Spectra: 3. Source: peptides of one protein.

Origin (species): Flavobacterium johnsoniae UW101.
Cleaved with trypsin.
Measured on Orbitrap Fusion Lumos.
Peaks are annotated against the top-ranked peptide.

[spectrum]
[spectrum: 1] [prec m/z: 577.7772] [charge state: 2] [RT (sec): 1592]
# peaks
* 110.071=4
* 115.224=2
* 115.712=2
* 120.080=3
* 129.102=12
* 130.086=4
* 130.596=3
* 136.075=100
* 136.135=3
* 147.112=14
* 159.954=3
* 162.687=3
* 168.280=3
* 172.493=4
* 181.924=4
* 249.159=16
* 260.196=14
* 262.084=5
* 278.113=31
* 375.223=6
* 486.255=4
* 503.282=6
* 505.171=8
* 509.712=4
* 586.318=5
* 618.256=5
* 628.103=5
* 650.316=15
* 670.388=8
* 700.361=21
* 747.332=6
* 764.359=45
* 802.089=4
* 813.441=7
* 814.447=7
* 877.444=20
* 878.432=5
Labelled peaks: 147.112: y1 +K | 260.196: y2 +I | 375.223: y3 +D | 503.282: y4 +Q | 650.316: y5 +M(ox) | 764.359: y6 +N | 877.444: y7 +I | 278.113: b3 +GGY | 129.102: y1-H2O | 130.086: y1-NH3 | 486.255: y4-NH3 | 586.318: y5-CH4SO | 700.361: y6-CH4SO | 747.332: y6-NH3 | 813.441: y7-CH4SO | 262.084: internal NM(ox) | 505.171: internal NM(ox)QD | 136.075: immonium Y | 814.447: y7-CH4SO isotope
Peptide call: GGYINM(ox)QDIK (99%)

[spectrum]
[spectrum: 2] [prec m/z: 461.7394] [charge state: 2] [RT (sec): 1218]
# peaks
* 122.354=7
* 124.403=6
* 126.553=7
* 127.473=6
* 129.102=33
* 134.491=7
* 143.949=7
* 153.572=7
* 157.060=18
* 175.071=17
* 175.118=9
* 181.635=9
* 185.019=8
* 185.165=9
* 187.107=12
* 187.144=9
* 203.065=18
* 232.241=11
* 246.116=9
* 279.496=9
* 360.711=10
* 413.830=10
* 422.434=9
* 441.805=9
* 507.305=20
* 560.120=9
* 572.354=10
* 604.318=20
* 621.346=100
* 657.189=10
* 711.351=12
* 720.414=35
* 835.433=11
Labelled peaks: 507.305: y4 | 621.346: y5 +N | 720.414: y6 +V | 360.711: y6++ | 835.433: y7 +D | 203.065: b2 +SD | 129.102: y1-H2O | 187.107: y2-NH3 | 604.318: y5-NH3 | 175.071: a2
Peptide call: SDVNFRGK (99%)

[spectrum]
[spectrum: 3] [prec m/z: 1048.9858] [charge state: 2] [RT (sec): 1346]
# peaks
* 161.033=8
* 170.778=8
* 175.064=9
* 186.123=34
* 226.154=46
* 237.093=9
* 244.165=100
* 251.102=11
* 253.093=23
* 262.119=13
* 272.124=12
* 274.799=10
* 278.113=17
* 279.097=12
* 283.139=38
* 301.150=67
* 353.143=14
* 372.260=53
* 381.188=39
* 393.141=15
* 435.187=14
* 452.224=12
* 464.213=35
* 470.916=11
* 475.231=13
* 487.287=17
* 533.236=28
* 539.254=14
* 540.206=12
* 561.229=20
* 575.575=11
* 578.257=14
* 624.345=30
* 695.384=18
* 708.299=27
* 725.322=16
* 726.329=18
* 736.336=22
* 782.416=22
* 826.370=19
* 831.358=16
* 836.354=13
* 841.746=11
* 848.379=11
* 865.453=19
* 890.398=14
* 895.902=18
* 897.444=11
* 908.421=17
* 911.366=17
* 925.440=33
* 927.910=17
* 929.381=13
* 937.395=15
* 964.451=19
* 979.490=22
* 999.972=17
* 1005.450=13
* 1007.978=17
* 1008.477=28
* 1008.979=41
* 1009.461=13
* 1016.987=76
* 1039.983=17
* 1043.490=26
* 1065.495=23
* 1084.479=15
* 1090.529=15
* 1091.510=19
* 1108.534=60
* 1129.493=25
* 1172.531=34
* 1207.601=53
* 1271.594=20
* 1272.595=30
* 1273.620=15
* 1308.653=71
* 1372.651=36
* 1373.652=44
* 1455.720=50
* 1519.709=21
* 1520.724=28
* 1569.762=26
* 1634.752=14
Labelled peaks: 244.165: y2 +PK | 372.260: y3 +K | 487.287: y4 +D | 624.345: y5 +H | 695.384: y6 +A | 782.416: y7 +S | 1043.490: y9 +NM(ox) | 1172.531: y10 +E | 1271.594: y11 +V | 1372.651: y12 +T | 1519.709: y13 +F | 186.123: b2 +GK | 301.150: b3 +D | 464.213: b4 +Y | 578.257: b5 +N | 725.322: b6 +F | 826.370: b7 +T | 925.440: b8 +V | 226.154: y2-H2O | 865.453: y8-CH4SO | 979.490: y9-CH4SO | 1108.534: y10-CH4SO | 1207.601: y11-CH4SO | 1308.653: y12-CH4SO | 1455.720: y13-CH4SO | 1569.762: y14-CH4SO | 890.398: y15-NH3++ | 283.139: b3-H2O | 561.229: b5-NH3 | 708.299: b6-NH3 | 908.421: b8-NH3 | 897.444: a8 | 1016.987: precursor-CH4SO++ | 1039.983: precursor-H2O++ | 381.188: internal HDK | 393.141: internal DYN | 452.224: internal AHDK | 540.206: internal DYNF | 1272.595: y11 isotope | 1373.652: y12 isotope | 1520.724: y13 isotope
Peptide call: GKDYNFTVENM(ox)SAHDKPK (99%)

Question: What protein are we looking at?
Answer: Outermembrane protein (Fjoh_3514, A5FE38).

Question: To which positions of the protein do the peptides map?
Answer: SDVNFRGK (50-57), GKDYNFTVENMSAHDKPK (56-73), GGYINMQDIK (264-273).

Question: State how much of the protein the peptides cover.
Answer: 11% (34 of 301 residues).